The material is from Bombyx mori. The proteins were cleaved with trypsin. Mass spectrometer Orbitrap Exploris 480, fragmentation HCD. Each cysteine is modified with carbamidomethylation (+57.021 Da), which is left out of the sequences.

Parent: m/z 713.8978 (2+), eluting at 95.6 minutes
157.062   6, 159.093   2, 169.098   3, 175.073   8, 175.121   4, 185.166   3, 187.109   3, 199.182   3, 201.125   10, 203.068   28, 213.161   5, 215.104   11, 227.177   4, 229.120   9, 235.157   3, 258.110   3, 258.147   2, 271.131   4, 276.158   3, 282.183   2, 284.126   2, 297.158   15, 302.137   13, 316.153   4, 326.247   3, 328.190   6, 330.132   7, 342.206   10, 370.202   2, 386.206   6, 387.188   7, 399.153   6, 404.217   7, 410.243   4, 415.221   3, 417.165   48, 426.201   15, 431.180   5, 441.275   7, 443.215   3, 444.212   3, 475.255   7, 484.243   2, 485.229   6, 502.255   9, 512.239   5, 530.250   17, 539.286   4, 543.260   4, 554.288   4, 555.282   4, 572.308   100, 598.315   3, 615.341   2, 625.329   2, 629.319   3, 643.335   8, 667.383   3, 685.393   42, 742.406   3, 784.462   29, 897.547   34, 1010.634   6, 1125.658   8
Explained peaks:
m/z 276.158: y2 +EK
m/z 404.217: y3 +Q
m/z 475.255: y4 +A
m/z 572.308: y5 +P
m/z 685.393: y6 +L
m/z 784.462: y7 +V
m/z 897.547: y8 +L
m/z 1010.634: y9 +I
m/z 1125.658: y10 +D
m/z 203.068: b2 +SD
m/z 302.137: b3 +V
m/z 417.165: b4 +D
m/z 530.250: b5 +I
m/z 643.335: b6 +L
m/z 742.406: b7 +V
m/z 258.147: y2-H2O
m/z 386.206: y3-H2O
m/z 387.188: y3-NH3
m/z 555.282: y5-NH3
m/z 667.383: y6-H2O
m/z 284.126: b3-H2O
m/z 399.153: b4-H2O
m/z 512.239: b5-H2O
m/z 625.329: b6-H2O
m/z 175.073: a2
m/z 502.255: a5
m/z 615.341: a6
m/z 169.098: int. PA
m/z 185.166: int. LV-CO
m/z 187.109: int. DV-CO
m/z 199.182: int. IL-CO
m/z 201.125: int. DI-CO
m/z 213.161: int. LV
m/z 215.104: int. DV
m/z 227.177: int. IL
m/z 229.120: int. DI
m/z 258.110: int. QE
m/z 282.183: int. LPA
m/z 297.158: int. PAQ
m/z 326.247: int. ILV
m/z 328.190: int. VDI
m/z 330.132: int. DVD
m/z 342.206: int. DIL
m/z 410.243: int. LPAQ
m/z 426.201: int. PAQE
m/z 441.275: int. VDIL
m/z 443.215: int. DVDI
Shortlist:
1) SDVDILVLPAQEK (prob. 99%)
Modifications: none; Chemical formula: C63H107N15O22; Calculated mass: 1425.7715 Da; Cleavages seen: 10 of 12; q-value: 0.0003; Source protein: Vanin C-terminal domain-containing protein (A0A8R2M9T4); Protein positions: 49-61; Measured neutral mass: 1425.781 Da; Residues the ladder does not order: S1-D2, E12-K13